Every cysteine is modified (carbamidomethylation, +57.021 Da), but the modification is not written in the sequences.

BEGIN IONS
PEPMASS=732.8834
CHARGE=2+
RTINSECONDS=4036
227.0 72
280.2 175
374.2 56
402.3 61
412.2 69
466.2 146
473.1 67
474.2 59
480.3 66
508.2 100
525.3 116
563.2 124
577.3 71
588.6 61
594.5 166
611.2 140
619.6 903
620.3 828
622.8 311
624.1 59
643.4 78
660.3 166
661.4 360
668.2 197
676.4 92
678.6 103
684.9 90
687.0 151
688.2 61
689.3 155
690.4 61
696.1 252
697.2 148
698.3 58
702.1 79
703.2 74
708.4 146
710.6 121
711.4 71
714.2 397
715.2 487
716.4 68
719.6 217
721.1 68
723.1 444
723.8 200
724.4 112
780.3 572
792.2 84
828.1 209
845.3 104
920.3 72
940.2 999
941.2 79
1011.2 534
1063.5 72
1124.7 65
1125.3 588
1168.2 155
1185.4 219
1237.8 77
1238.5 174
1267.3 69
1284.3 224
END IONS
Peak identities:
| m/z | ion |
|---|---|
| 280.2 | y2 |
| 466.2 | y3 |
| 620.3 | y5 |
| 780.3 | y6 |
| 940.2 | y7 |
| 1011.2 | y8 |
| 1125.3 | y9 |
| 563.2 | y9 2+ |
| 1238.5 | y10 |
| 619.6 | y10 2+ |
| 676.4 | y11 2+ |
| 227.0 | b2 |
| 525.3 | b5 |
| 845.3 | b7 |
| 1185.4 | b10 |
| 1284.3 | b11 |
| 508.2 | b5-NH3 |
| 668.2 | b6-NH3 |
| 828.1 | b7-NH3 |
| 1168.2 | b10-NH3 |
| 1267.3 | b11-NH3 |
| 723.8 | precursor-H2O 2+ |
| 941.2 | y7 13C |
Sequence: ILLNACCPGWVR(+6), confident
Modifications: a heavy SILAC label on R12
Theoretical neutral mass: 1463.7473 Da
Mass error: +3.4 ppm
Explained intensity: 55%
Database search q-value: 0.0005

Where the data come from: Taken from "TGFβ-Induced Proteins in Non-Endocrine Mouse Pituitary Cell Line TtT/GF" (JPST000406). The sample under study is from Mus musculus. Experimental condition: strain: TtT/GF; material: cultured cells; silac mix: vehicle (light) and SB431542 TGFβ receptor I inhibitor (heavy); fraction: fraction 22. Digestion: trypsin. For these measurements the instrument was LTQ Orbitrap. Fragment tolerance: 0.5 m/z.